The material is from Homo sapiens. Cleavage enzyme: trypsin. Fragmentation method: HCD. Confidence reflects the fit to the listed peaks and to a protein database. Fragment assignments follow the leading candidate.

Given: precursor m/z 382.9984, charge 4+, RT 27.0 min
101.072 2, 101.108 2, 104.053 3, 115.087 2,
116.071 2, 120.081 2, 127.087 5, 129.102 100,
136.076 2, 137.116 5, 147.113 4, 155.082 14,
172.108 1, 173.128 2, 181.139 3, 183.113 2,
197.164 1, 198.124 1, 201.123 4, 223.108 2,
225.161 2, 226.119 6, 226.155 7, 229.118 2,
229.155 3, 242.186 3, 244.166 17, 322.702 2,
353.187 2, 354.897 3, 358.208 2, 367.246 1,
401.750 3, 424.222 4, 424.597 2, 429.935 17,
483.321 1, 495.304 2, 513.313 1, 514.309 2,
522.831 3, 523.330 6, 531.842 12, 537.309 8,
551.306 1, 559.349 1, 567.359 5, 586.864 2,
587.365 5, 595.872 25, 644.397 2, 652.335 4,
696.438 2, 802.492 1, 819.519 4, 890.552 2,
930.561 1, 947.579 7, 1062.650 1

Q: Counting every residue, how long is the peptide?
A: Length: 14 residues.

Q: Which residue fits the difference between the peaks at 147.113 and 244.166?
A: It works out to 97.053, which fits proline (P) (residue mass 97.053).

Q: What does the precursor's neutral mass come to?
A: 1527.964 Da, found by subtracting 1.00728 from the m/z and multiplying the difference by 4.

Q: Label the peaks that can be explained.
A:
mz,ion
101.108,immonium K
129.102,y1-H2O
147.113,y1
225.161,b2-NH3
226.119,PGA internal
226.155,y2-H2O
242.186,b2
244.166,y2
322.702,y12 4+
354.897,y9 3+
358.208,y3
367.246,PLR internal
429.935,y12 3+
483.321,y8 2+
523.330,y9-NH3 2+
531.842,y9 2+
567.359,y10 2+
587.365,y11-NH3 2+
595.872,y11 2+
644.397,y12 2+
696.438,y6

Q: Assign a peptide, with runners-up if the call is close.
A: LKPGAPLRPKLNPK (confident)